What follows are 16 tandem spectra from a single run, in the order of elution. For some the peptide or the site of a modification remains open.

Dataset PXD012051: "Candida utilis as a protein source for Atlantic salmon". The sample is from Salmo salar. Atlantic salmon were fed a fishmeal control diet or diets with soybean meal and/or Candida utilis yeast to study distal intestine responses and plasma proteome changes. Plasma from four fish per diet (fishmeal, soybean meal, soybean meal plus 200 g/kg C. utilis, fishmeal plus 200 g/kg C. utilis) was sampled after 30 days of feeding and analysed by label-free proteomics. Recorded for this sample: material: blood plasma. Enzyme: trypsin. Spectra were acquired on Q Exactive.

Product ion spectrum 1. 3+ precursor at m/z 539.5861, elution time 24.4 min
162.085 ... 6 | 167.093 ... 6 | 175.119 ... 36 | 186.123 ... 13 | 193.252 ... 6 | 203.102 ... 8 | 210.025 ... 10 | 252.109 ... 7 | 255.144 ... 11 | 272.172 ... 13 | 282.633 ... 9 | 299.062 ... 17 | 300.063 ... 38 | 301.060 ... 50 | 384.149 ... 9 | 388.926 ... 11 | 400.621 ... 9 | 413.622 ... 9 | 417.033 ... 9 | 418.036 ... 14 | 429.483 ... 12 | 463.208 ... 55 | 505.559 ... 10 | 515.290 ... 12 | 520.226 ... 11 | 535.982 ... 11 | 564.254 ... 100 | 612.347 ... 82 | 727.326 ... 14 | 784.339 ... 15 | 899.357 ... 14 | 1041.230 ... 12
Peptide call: GKISTTEN(+0.98)GYTC(+57.02)QR with an M+1 precursor
Match probability: 85%
Peaks accounted for:
- 175.119: y1
- 463.208: y3
- 564.254: y4
- 282.633: y4²⁺
- 727.326: y5
- 784.339: y6
- 899.357: y7
- 186.123: b2

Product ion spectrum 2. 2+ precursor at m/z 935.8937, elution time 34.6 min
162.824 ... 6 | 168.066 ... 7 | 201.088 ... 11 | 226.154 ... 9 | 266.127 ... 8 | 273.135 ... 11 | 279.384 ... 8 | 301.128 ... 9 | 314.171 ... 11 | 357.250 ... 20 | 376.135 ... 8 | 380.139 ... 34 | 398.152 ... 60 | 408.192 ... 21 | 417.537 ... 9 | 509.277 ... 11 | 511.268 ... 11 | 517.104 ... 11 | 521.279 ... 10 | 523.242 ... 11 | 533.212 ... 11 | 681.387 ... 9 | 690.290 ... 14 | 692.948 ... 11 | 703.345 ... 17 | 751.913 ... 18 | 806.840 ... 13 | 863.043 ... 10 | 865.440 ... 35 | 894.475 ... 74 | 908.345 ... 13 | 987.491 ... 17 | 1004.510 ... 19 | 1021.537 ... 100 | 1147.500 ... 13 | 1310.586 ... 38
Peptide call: MEHYYC(+57.02)FHGHQFSK
Match probability: 90%
Peaks accounted for:
- 509.277: y4
- 987.491: y8
- 1310.586: y10
- 398.152: b3
- 380.139: b3-H2O

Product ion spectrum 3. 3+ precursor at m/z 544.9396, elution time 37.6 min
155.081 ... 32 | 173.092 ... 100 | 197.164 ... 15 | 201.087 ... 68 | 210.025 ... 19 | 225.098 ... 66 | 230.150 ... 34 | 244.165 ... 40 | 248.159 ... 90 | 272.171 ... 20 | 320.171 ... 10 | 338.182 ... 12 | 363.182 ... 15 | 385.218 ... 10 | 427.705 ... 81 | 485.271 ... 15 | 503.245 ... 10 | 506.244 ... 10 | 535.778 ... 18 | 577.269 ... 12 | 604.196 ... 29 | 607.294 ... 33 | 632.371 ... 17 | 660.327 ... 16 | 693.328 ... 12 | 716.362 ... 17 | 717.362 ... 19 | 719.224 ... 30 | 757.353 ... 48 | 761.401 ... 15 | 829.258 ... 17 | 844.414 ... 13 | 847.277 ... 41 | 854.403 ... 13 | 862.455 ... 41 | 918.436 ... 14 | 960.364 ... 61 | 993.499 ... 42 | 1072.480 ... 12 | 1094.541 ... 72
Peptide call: AELSHTMTELRDTK with an M+1 precursor
Match probability: 99%
Peaks accounted for:
- 248.159: y2
- 363.182: y3
- 632.371: y5
- 761.401: y6
- 862.455: y7
- 993.499: y8
- 1094.541: y9
- 716.362: y12²⁺
- 201.087: b2
- 230.150: y2-H2O
- 607.294: y10-H2O²⁺
- 173.092: a2
- 225.098: internal SH
- 320.171: internal LSH-H2O
- 338.182: internal LSH
- 385.218: internal LRD

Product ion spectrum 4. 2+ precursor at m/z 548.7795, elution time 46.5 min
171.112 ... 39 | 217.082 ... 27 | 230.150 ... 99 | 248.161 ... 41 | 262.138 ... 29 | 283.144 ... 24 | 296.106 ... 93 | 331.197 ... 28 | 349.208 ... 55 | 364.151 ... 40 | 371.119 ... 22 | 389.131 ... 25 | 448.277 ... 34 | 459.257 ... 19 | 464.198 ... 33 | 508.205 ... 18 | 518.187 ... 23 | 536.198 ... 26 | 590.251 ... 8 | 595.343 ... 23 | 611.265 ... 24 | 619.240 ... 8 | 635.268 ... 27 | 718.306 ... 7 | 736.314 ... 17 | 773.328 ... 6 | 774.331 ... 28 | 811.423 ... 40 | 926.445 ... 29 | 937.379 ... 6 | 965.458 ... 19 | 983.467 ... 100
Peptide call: IGDSEFVTKT
Match probability: 99%
Peaks accounted for:
- 248.161: y2
- 349.208: y3
- 448.277: y4
- 595.343: y5
- 811.423: y7
- 926.445: y8
- 983.467: y9
- 171.112: b2
- 230.150: y2-H2O
- 331.197: y3-H2O
- 965.458: y9-H2O
- 217.082: internal SE
- 364.151: internal SEF
- 389.131: internal GDSE

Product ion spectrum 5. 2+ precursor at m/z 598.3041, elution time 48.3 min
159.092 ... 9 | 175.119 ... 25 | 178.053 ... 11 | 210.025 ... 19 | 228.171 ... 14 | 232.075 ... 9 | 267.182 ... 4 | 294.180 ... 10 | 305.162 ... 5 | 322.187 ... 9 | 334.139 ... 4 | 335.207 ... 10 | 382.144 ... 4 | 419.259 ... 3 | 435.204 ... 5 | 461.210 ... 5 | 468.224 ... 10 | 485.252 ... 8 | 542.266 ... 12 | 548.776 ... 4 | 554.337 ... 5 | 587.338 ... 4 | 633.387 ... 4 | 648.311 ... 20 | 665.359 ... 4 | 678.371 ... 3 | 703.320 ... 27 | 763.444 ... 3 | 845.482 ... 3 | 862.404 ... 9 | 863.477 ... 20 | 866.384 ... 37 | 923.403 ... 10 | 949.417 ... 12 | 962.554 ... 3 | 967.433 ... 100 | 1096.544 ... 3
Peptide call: VKTYSMYFR with an M+1 precursor
Match probability: 99%
Peaks accounted for:
- 175.119: y1
- 322.187: y2
- 485.252: y3
- 703.320: y5
- 866.384: y6
- 967.433: y7
- 228.171: b2
- 305.162: y2-NH3
- 468.224: y3-NH3
- 949.417: y7-H2O
- 382.144: internal YSM

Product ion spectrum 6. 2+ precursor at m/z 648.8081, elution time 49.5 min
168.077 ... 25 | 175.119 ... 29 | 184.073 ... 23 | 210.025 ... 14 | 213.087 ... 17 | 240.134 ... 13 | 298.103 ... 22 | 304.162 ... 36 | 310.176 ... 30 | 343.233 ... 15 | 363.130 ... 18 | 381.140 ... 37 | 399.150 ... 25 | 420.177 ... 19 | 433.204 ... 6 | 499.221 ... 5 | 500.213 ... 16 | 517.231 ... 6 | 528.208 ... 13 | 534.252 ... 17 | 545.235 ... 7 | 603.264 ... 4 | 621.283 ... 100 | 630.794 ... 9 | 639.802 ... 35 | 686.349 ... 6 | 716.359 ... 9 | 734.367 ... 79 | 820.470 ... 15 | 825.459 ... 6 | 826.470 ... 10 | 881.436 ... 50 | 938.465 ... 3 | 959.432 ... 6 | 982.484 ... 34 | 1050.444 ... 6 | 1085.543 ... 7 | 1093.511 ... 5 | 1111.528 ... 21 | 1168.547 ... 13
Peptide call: QGETFLSTEER
Match probability: 99%
Peaks accounted for:
- 175.119: y1
- 304.162: y2
- 433.204: y3
- 534.252: y4
- 621.283: y5
- 734.367: y6
- 881.436: y7
- 982.484: y8
- 1111.528: y9
- 1168.547: y10
- 716.359: y6-H2O
- 1093.511: y9-H2O
- 168.077: b2-H2O
- 298.103: b3-NH3
- 399.150: b4-NH3
- 545.235: b5-H2O
- 639.802: prec-H2O²⁺

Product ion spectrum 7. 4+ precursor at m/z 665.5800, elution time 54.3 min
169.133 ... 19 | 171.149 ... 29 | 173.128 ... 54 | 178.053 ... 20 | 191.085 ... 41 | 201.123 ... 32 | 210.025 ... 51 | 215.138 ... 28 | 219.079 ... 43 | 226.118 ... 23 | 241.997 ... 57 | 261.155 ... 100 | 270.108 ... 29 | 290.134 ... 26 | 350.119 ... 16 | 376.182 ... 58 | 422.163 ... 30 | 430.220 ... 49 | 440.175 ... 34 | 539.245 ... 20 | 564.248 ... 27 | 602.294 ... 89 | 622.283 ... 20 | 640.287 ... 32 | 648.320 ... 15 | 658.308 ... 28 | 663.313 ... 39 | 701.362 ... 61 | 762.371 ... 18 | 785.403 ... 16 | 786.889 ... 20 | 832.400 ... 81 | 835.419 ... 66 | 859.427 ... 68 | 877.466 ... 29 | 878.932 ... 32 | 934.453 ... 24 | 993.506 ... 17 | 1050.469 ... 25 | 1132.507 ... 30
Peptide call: EGTSTVTVQSPSGGQHLFEVNKN(+0.98)NK
Match probability: 75%
Other possibilities: EGTSTVTVQSPSGGQHLFEVNKNN(+0.98)K [10%]
These differ only in where the modification sits.
Peaks accounted for for the first candidate:
- 261.155: y2
- 376.182: y3
- 993.506: y8
- 786.889: y14²⁺
- 835.419: y15²⁺
- 878.932: y16²⁺
- 934.453: y17-NH3²⁺
- 270.108: b3-H2O
- 658.308: b7-H2O
- 290.134: internal TST
- 564.248: internal PSGGQH

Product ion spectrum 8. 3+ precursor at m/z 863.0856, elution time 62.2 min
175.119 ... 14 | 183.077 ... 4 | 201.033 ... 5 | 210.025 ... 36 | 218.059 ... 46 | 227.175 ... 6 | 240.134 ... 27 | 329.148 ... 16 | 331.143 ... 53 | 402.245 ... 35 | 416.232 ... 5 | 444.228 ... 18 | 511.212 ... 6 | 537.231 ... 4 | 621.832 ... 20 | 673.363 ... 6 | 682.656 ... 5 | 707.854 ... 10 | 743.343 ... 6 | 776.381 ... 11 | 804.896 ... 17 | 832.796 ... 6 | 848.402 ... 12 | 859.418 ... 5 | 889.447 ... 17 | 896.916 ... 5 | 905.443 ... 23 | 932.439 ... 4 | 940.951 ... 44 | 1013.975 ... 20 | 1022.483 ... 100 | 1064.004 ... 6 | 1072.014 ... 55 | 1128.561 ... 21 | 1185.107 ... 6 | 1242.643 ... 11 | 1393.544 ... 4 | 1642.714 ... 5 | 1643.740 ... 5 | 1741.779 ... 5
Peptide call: GC(+57.02)LLVYANSGHGDNLRGEVGDQVR with an M+1 precursor
Match probability: 99%
Peaks accounted for:
- 175.119: y1
- 402.245: y3
- 673.363: y6
- 859.418: y8
- 1242.643: y11
- 621.832: y11²⁺
- 707.854: y13²⁺
- 776.381: y14²⁺
- 804.896: y15²⁺
- 848.402: y16²⁺
- 905.443: y17²⁺
- 940.951: y18²⁺
- 1022.483: y19²⁺
- 1072.014: y20²⁺
- 1128.561: y21²⁺
- 1185.107: y22²⁺
- 218.059: b2
- 331.143: b3
- 444.228: b4
- 896.916: y17-NH3²⁺
- 932.439: y18-NH3²⁺
- 1013.975: y19-NH3²⁺
- 416.232: a4
- 227.175: internal LL

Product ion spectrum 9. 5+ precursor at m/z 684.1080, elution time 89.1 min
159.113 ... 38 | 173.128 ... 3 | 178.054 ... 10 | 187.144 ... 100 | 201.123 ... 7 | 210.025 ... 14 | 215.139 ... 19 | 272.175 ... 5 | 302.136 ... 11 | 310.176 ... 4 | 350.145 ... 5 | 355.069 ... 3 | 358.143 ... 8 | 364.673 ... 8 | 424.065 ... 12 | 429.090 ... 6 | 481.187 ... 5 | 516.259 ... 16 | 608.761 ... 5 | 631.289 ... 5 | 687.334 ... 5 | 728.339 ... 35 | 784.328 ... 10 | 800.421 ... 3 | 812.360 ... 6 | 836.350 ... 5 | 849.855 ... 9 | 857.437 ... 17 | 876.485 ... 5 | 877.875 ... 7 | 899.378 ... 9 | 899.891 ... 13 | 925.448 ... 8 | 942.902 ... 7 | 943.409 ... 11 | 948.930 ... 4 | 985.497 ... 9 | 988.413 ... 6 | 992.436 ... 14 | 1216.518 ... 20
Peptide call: TISVDLQGEHWGYEGTHGMVPMEMPDHMTK with an M+3 precursor
Match probability: 60%
Peaks accounted for:
- 631.289: y5
- 728.339: y6
- 364.673: y6²⁺
- 988.413: y8
- 1216.518: y10
- 608.761: y10²⁺
- 899.891: y16²⁺
- 215.139: b2
- 187.144: a2
- 173.128: internal IS-CO
- 201.123: internal IS
- 302.136: internal SVD
- 350.145: internal PDH
- 358.143: internal PME
- 481.187: internal MPDH

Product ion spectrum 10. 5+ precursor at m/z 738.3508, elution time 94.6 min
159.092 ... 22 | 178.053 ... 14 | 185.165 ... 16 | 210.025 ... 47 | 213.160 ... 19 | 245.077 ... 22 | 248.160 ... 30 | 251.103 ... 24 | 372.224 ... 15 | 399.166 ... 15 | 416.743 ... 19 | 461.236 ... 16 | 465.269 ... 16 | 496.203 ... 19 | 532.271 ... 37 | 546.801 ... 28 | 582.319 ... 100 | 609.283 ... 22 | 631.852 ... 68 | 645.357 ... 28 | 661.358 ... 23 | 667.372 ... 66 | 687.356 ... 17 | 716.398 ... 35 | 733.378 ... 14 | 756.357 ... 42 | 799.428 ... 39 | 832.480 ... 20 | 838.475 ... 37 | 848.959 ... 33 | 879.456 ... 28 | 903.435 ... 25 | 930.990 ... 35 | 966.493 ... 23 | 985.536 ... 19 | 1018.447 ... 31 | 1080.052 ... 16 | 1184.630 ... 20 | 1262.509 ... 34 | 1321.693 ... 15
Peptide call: IPEGPDFFDEDYTGNQYVYLHAQFPSHKLEK with an M+3 precursor
Match probability: 85%
Peaks accounted for:
- 838.475: y7
- 985.536: y8
- 1184.630: y10
- 1321.693: y11
- 661.358: y11²⁺
- 799.428: y13²⁺
- 848.959: y14²⁺
- 1080.052: y18²⁺
- 609.283: b6
- 756.357: b7
- 903.435: b8
- 1018.447: b9
- 1262.509: b11
- 496.203: internal PEGPD

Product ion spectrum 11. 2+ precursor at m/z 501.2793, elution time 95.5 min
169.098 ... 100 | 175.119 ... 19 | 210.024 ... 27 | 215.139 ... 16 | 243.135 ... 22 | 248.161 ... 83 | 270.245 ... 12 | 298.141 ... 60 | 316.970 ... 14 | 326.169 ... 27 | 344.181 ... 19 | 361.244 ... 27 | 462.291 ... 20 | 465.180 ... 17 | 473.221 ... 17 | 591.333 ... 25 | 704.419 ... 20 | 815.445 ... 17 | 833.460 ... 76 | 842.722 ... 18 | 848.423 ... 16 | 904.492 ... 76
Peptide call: PAEIETLTK
Match probability: 99%
Peaks accounted for:
- 248.161: y2
- 361.244: y3
- 462.291: y4
- 591.333: y5
- 704.419: y6
- 833.460: y7
- 904.492: y8
- 169.098: b2
- 298.141: b3
- 815.445: y7-H2O
- 215.139: internal TL
- 243.135: internal EI
- 326.169: internal IET-H2O
- 344.181: internal IET
- 473.221: internal EIET

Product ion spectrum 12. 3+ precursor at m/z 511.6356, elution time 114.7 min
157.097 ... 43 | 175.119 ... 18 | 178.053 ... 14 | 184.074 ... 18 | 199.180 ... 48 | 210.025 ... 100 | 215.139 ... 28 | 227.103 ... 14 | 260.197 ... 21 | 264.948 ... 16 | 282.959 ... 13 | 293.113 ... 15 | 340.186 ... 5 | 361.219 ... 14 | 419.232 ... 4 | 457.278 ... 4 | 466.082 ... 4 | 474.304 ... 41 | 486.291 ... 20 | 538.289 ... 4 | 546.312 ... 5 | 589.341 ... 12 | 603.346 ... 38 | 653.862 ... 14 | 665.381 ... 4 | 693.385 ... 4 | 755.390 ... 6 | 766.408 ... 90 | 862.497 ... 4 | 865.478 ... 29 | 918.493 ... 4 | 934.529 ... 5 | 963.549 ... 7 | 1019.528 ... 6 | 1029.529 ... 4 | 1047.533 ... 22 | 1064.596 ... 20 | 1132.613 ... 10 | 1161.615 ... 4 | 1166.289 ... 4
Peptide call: unknown

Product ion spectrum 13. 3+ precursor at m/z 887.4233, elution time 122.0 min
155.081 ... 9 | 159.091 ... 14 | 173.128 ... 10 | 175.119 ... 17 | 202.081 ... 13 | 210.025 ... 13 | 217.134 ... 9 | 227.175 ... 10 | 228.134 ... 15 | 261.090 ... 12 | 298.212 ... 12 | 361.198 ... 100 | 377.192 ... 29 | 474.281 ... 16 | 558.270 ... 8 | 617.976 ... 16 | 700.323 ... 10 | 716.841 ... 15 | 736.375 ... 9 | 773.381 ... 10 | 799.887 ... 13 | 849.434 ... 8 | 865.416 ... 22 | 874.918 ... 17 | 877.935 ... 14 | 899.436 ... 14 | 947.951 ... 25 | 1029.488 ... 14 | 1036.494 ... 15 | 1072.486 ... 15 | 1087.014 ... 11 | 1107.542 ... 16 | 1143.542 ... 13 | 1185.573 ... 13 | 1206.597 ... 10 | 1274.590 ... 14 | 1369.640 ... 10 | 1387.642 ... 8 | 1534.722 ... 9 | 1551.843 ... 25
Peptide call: IGGFNNYFW(+15.99)IGLSDRELEGDWR
Match probability: 40%
Peaks accounted for:
- 175.119: y1
- 361.198: y2
- 716.841: y12²⁺
- 773.381: y13²⁺
- 947.951: y15²⁺
- 1029.488: y16²⁺
- 1143.542: y18²⁺
- 228.134: b3
- 865.416: y14-H2O²⁺
- 159.091: immonium W

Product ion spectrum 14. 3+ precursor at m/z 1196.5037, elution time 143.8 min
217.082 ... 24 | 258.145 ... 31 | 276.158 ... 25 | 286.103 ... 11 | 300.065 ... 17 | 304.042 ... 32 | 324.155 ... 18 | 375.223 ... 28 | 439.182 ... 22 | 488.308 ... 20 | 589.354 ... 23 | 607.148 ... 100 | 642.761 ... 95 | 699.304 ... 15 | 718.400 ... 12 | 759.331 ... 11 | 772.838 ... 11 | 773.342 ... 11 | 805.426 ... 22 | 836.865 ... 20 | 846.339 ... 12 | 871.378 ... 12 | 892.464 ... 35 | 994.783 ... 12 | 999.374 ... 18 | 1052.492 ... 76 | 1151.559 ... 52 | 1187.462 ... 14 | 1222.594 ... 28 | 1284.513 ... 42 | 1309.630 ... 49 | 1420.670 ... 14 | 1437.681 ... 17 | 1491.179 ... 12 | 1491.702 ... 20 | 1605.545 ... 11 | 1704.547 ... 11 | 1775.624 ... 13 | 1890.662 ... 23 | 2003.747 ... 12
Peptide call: C(+39.99)C(+57.02)SDTPPEDC(+57.02)ERDVADLFQSAVC(+57.02)SSETLVEK
Match probability: 90%
Peaks accounted for:
- 276.158: y2
- 375.223: y3
- 488.308: y4
- 589.354: y5
- 718.400: y6
- 805.426: y7
- 892.464: y8
- 1052.492: y9
- 1151.559: y10
- 1222.594: y11
- 1309.630: y12
- 1437.681: y13
- 1491.179: y26²⁺
- 304.042: b2
- 607.148: b5
- 1605.545: b13
- 1775.624: b15
- 1890.662: b16
- 2003.747: b17
- 258.145: y2-H2O
- 1420.670: y13-NH3
- 217.082: internal DT
- 324.155: internal PPE
- 439.182: internal PPED

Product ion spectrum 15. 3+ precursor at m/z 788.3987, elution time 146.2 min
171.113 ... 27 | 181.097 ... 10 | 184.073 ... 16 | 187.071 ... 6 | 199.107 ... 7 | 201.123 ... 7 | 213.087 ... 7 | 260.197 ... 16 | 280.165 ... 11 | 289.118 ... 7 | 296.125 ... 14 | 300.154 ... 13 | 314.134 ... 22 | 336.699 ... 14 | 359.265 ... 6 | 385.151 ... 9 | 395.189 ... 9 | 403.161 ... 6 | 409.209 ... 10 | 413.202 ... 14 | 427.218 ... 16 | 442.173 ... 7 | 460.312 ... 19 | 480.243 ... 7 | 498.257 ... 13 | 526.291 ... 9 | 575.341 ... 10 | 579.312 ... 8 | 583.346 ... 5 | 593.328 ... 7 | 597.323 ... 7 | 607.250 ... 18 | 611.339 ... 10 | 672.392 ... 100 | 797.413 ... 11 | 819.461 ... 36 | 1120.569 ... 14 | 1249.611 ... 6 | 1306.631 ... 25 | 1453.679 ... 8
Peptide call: GLEPTVEALFGEN(-17.03)GFFPDTVLK
Match probability: 70%
Peaks accounted for:
- 260.197: y2
- 359.265: y3
- 460.312: y4
- 575.341: y5
- 672.392: y6
- 336.699: y6²⁺
- 819.461: y7
- 1120.569: y10
- 1249.611: y11
- 1306.631: y12
- 171.113: b2
- 300.154: b3
- 498.257: b5
- 597.323: b6
- 480.243: b5-H2O
- 579.312: b6-H2O
- 181.097: internal PT-H2O
- 187.071: internal GE
- 199.107: internal PT
- 201.123: internal TV
- 213.087: internal PD
- 296.125: internal PDT-H2O
- 314.134: internal PDT
- 413.202: internal PDTV
- 427.218: internal EPTV
- 526.291: internal PDTVL
- 611.339: internal PTVEAL

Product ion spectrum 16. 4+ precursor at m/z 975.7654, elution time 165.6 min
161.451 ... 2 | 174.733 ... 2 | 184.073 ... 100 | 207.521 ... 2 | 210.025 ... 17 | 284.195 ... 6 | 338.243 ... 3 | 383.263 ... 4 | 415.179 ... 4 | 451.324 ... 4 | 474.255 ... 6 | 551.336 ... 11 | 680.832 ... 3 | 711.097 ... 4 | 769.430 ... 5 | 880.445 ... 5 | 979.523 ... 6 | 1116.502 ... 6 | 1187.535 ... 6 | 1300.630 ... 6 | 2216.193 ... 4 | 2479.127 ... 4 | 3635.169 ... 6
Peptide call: LAVVPEMAPLLQVLVYSM(+15.99)LPSETVIAYSMNFPTEK with an M+3 precursor
Match probability: 30%
Other possibilities: LAVVPEM(+15.99)APLLQVLVYSMLPSETVIAYSMNFPTEK with an M+3 precursor [25%]
These differ only in where the modification sits.
Peaks accounted for for the first candidate:
- 474.255: y4
- 1116.502: y9
- 1187.535: y10
- 1300.630: y11
- 284.195: b3
- 383.263: b4